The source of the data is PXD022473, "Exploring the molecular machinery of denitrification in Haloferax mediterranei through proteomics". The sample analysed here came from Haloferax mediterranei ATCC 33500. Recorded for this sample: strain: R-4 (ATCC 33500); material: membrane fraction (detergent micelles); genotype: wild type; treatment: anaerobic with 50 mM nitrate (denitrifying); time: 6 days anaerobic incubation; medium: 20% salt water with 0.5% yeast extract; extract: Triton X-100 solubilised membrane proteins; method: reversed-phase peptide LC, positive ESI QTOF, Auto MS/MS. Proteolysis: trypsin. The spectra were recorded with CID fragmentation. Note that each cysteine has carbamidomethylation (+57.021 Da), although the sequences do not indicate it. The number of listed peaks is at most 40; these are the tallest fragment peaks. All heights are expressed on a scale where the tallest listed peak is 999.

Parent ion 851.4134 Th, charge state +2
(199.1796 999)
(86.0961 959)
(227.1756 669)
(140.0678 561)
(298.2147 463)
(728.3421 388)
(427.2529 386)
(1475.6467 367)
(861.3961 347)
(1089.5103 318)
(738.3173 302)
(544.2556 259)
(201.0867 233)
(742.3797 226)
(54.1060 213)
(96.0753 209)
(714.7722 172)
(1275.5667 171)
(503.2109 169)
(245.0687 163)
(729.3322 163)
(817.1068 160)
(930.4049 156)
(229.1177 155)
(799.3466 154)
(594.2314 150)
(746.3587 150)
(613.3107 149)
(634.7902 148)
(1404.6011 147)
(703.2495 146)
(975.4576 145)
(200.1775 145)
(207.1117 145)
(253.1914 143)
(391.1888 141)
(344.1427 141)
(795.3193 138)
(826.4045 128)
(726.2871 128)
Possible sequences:
* IIAEGEDIDVDEVER (99%)
Modified residues: none; Chemical formula: C71H116N18O30; Monoisotopic mass: 1700.8105 Da; Precursor mass error: +1.0 ppm; Bonds covered: 7 of 14; Protein: DUF211 domain-containing protein (HFX_2855, I3R8G5); Residues: 51-65; Species: Haloferax mediterranei; Order not shown by the fragments: G5-E6, V10-R15
Marked peaks: 746.3587 is y6; 861.3961 is y7; 1089.5103 is y9; 1275.5667 is y11; 1404.6011 is y12; 1475.6467 is y13; 738.3173 is y13++; 227.1756 is b2; 298.2147 is b3; 427.2529 is b4; 613.3107 is b6; 728.3421 is b7; 729.3322 is y6-NH3; 199.1796 is a2; 201.0867 is int AE; 229.1177 is int DI; 344.1427 is int DID; 86.0961 is immonium L/I